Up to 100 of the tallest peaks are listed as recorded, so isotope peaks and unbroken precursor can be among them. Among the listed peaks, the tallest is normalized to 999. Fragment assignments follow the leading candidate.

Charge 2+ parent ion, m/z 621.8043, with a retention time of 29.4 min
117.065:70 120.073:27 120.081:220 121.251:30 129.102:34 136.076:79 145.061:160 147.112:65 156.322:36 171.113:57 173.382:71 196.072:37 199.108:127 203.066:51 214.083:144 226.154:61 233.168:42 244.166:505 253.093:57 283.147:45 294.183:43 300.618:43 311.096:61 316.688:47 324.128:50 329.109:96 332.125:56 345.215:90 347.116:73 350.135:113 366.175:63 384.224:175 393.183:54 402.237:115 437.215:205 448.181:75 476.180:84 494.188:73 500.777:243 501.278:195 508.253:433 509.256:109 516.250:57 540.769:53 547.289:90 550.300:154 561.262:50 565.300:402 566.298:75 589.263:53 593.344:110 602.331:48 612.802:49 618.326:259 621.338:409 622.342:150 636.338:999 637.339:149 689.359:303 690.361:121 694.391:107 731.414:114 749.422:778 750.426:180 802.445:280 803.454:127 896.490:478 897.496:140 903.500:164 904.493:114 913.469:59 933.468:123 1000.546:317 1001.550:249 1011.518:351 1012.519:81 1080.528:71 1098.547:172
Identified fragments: 636.338 [y6]; 749.422 [y7]; 244.166 [y2]; 896.490 [y8]; 565.300 [y5]; 1011.518 [y9]; 618.326 [y6-H2O]; 120.081 [immonium F]; 750.426 [y7 isotope]; 384.224 [y4-H2O]; 1098.547 [y10]; 145.061 [b2]; 637.339 [y6 isotope]; 214.083 [b3-H2O]; 897.496 [y8 isotope]; 199.108 [internal TP]; 402.237 [y4]; 731.414 [y7-H2O]; 350.135 [internal SDF]; 329.109 [b4-H2O]; 547.289 [y5-H2O]; 345.215 [y3]; 476.180 [b5-H2O]; 1012.519 [y9 isotope]; 136.076 [immonium Y]; 566.298 [y5 isotope]; 494.188 [b5]; 347.116 [b4]; 1080.528 [y10-H2O]; 117.065 [a2]; 147.112 [y1]; 226.154 [y2-H2O]; 171.113 [internal TP-CO]; 332.125 [internal SDF-H2O]; 589.263 [b6-H2O]; 540.769 [y10-H2O^2]; 203.066 [internal SD]; 612.802 [prec-H2O^2]; 129.102 [y1-H2O]
Peptide: GSSDFLAYGTPK (confidence 99%)
Formula: C56H83N13O19 | Theoretical neutral mass: 1241.5928 Da | Error: +1.0 ppm | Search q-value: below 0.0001 | Organism: Ferrimicrobium acidiphilum

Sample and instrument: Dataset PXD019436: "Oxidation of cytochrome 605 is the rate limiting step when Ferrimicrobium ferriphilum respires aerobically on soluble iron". The biological material was derived from Ferrimicrobium acidiphilum DSM 19497. Sample conditions: strain: DSM 19497; material: cells. Enzyme used for proteolysis: trypsin. Fragmentation was carried out by HCD, with Orbitrap Fusion as the instrument.